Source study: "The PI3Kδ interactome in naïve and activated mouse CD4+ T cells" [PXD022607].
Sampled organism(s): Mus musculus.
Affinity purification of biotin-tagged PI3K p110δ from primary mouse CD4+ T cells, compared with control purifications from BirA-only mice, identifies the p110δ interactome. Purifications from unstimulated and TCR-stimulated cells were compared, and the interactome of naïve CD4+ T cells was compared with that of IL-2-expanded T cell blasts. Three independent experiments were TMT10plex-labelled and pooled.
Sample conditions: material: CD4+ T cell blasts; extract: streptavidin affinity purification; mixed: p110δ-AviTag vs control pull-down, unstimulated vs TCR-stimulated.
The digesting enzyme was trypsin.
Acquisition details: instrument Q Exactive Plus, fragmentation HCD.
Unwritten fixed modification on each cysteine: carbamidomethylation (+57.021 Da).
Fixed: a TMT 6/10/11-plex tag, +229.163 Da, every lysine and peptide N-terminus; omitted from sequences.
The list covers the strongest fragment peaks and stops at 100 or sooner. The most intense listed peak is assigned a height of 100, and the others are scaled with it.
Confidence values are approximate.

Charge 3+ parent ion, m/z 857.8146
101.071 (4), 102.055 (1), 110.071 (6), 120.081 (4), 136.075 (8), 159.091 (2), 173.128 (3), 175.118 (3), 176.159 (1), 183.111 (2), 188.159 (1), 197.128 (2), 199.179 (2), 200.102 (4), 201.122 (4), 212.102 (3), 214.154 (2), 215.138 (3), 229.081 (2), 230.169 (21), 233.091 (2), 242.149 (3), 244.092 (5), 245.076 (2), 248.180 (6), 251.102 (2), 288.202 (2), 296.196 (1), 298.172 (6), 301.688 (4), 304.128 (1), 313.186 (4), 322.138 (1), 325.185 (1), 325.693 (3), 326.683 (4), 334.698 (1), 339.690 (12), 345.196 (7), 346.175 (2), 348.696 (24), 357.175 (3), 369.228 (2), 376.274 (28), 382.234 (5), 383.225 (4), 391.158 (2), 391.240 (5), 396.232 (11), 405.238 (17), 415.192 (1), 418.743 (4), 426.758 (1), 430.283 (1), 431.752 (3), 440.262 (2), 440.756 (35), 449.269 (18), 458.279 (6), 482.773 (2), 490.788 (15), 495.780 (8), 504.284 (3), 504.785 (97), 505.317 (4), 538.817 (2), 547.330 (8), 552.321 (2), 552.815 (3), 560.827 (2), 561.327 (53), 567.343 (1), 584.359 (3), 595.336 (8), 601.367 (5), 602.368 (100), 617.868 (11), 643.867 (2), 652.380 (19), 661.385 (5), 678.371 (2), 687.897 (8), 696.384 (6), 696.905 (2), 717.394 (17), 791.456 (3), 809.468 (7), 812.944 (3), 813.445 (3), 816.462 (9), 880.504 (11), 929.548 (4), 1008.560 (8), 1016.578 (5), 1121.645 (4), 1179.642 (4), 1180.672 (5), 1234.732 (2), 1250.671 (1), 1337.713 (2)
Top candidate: DIHTLAQLISAYSLVDPEK - 99%
Modifications: only the fixed ones; Calculated mass: 2570.4361 Da; Explained intensity: 83%; Protein match: Signal recognition particle subunit SRP72 (Srp72, F8VQC1); Position in protein: 480-498; Taxon: Mus musculus; Precursor neutral mass: 2570.422 Da
Peak labels: imm(Q) = 101.071 | imm(E) = 102.055 | imm(H) = 110.071 | imm(Y) = 136.075 | int. IS-CO = 173.128 | int. IS-H2O = 183.111 | int. TL-H2O = 197.128 | int. AQ = 200.102 | int. IS = 201.122 | int. QL-CO = 214.154 | int. TL = 215.138 | tag ion = 230.169 | int. YS-H2O = 233.091 | int. QL = 242.149 | int. YS = 251.102 | b(3)^2 = 298.172 | y(3)^2 = 301.688 | int. SAY-H2O = 304.128 | int. LAQ = 313.186 | int. SAY = 322.138 | b(4)-H2O^2 = 339.690 | b(1) = 345.196 | b(4)^2 = 348.696 | y(1) = 376.274 | b(5)-H2O^2 = 396.232 | b(5)^2 = 405.238 | a(2) = 430.283 | b(6)-H2O^2 = 431.752 | b(6)^2 = 440.756 | b(2) = 458.279 | b(7)-H2O^2 = 495.780 | b(7)^2 = 504.785 | y(2) = 505.317 | b(8)-H2O^2 = 552.321 | b(8)-NH3^2 = 552.815 | b(8)^2 = 561.327 | a(3) = 567.343 | y(3)-H2O = 584.359 | b(3) = 595.336 | y(3) = 602.368 | b(9)^2 = 617.868 | b(10)-H2O^2 = 652.380 | b(10)^2 = 661.385 | b(4)-H2O = 678.371 | b(11)-H2O^2 = 687.897 | b(4) = 696.384 | b(11)^2 = 696.905 | y(4) = 717.394 | b(5)-H2O = 791.456 | b(5) = 809.468 | b(13)-H2O^2 = 812.944 | b(13)-NH3^2 = 813.445 | y(5) = 816.462 | b(6) = 880.504 | y(6) = 929.548 | b(7) = 1008.560 | y(7) = 1016.578 | b(8) = 1121.645 | y(8) = 1179.642 | b(9) = 1234.732 | y(9) = 1250.671 | y(10) = 1337.713